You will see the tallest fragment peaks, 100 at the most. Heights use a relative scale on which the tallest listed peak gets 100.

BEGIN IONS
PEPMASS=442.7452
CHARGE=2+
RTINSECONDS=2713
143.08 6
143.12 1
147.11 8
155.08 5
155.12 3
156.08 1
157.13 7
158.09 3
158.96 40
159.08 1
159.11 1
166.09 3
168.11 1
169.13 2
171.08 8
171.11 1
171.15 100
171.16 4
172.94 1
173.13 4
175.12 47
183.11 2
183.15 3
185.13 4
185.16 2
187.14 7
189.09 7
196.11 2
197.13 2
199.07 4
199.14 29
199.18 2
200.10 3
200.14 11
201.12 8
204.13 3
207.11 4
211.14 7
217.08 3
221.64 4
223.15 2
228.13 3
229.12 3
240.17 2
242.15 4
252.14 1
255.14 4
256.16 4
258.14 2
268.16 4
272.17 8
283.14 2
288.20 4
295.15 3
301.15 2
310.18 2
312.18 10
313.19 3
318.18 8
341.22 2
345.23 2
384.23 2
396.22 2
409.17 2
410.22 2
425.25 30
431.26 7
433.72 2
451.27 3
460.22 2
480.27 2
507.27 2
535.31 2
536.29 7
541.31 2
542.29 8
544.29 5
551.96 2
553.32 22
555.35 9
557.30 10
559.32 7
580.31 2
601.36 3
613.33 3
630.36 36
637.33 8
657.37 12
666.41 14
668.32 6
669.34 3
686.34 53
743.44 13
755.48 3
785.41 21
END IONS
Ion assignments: 171.15 a2, 686.34 y6, 175.12 y1, 199.14 b2, 785.41 y7, 557.30 y5, 201.12 internal-VE-CO, 155.08 internal-PG, 221.64 y4^2, 288.20 y2, 268.16 internal-PGI, 229.12 internal-VE, 158.09 y1-NH3, 345.23 y3
Suggested sequence: VVEDPGIR (almost certain)
PTMs: none
Monoisotopic mass: 883.4763 Da
Explained intensity: 40%
Bonds covered: 7 of 7
Neutral mass: 883.476 Da
Stretches of unproven order: none

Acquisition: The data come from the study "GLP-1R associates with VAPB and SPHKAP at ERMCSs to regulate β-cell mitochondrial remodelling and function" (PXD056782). The analysed material came from Rattus norvegicus. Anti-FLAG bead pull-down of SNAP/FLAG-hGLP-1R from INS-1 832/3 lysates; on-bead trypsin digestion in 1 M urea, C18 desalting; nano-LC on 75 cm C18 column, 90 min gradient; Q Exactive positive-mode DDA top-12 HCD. Experimental condition: material: beta cell line (insulinoma cells); extract: anti-FLAG co-immunoprecipitate, on-bead tryptic digest. Protease: trypsin. The mass spectrometer used was Q Exactive, with HCD as the fragmentation method.